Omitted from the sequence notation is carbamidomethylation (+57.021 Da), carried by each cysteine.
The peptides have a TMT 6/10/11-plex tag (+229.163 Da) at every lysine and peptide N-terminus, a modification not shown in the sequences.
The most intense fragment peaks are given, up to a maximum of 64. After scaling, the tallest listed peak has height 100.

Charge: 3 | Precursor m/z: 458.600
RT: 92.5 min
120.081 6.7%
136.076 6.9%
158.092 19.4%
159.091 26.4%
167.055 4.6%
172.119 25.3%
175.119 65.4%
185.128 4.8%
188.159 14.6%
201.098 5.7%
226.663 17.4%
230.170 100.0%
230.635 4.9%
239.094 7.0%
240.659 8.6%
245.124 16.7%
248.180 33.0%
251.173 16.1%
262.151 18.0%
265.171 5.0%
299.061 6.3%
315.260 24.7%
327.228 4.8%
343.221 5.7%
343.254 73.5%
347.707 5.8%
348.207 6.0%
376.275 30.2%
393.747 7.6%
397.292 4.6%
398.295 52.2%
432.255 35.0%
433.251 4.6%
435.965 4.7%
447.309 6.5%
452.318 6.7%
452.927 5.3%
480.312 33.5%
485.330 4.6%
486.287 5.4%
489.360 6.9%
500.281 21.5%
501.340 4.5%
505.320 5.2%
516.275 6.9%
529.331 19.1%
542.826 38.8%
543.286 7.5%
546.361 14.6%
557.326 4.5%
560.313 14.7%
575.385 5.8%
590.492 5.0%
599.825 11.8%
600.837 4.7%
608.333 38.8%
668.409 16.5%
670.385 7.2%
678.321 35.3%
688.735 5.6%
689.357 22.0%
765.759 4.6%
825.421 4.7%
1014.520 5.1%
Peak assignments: 175.119 [y1+ +R], 262.151 [y2+ +S], 432.255 [y4+ +GL], 560.313 [y5+ +Q], 689.357 [y6+ +E], 516.275 [y8++ +WR], 343.254 [b1+ +L], 529.331 [b2+ +W], 343.221 [b3++ +R], 500.281 [b6++ +EQG], 158.092 [y1-NH3+], 245.124 [y2-NH3+], 543.286 [y5-NH3+], 1014.520 [y8-NH3+], 668.409 [b3-NH3+], 315.260 [a1+], 501.340 [a2+], 452.927 [parent-NH3+++], 159.091 [immonium W], 230.170 [cleaved tag]
Assignment: LWREQGLSR
Probability: 0.99
Mods: only the fixed ones; Chemical formula: C58[13C]4H101N18[15N]O16; Share of listed intensity explained: 49%; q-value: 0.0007; Source protein: Valine--tRNA ligase (VARS1, P26640); Species: Homo sapiens; Residues the ladder does not order: none

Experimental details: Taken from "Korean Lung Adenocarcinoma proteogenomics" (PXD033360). Sample from Homo sapiens. Sample conditions: material: lung tissue; clinical group: never-smoker lung adenocarcinoma without EGFR or ALK alteration; extract: tryptic peptides, high-pH reversed-phase fraction, global proteome; fraction: 12. Cleavage enzyme: trypsin. Fragmentation: HCD; instrument: Q Exactive.